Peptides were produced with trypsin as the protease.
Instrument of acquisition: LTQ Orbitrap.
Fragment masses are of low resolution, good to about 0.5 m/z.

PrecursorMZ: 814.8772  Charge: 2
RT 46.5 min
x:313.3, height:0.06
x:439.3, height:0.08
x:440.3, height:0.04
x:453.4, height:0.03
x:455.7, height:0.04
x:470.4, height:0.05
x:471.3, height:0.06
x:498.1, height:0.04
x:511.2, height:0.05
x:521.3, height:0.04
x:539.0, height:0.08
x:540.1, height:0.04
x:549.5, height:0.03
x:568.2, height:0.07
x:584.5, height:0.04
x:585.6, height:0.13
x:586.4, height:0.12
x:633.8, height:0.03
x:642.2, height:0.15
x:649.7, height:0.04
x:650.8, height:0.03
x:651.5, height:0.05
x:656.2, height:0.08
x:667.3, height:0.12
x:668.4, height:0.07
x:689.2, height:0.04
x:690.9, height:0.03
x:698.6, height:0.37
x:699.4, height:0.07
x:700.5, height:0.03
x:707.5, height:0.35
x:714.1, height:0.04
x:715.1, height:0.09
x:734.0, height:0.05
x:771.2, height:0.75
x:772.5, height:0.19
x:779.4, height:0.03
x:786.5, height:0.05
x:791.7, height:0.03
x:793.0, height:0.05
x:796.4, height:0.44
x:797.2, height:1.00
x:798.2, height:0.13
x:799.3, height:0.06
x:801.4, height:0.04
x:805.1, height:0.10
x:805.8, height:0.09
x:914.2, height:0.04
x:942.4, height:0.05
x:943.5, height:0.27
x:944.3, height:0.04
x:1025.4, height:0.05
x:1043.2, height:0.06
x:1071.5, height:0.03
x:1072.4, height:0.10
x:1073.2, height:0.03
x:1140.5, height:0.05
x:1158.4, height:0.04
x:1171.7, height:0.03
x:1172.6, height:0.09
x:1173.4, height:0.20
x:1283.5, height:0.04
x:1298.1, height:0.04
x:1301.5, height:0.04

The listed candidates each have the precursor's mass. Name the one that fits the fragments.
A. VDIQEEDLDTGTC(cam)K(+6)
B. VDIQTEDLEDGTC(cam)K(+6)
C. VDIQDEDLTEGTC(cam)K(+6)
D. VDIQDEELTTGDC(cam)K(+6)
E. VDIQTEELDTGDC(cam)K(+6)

Which one? B, VDIQTEDLEDGTC(cam)K(+6).

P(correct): 99%
Interpreted peaks: 313.3 (y2); 439.3 (b4-NH3); 471.3 (y4); 539.0 (b5-H2O); 568.2 (y5-H2O); 642.2 (y11-H2O++); 707.5 (y12++); 715.1 (y6); 801.4 (b7); 805.8 (precursor-H2O++); 943.5 (y8); 944.3 (y8 iso1); 1025.4 (b9-H2O); 1072.4 (y9); 1073.2 (y9 iso1); 1140.5 (b10-H2O); 1158.4 (b10); 1173.4 (y10); 1283.5 (y11-H2O); 1301.5 (y11)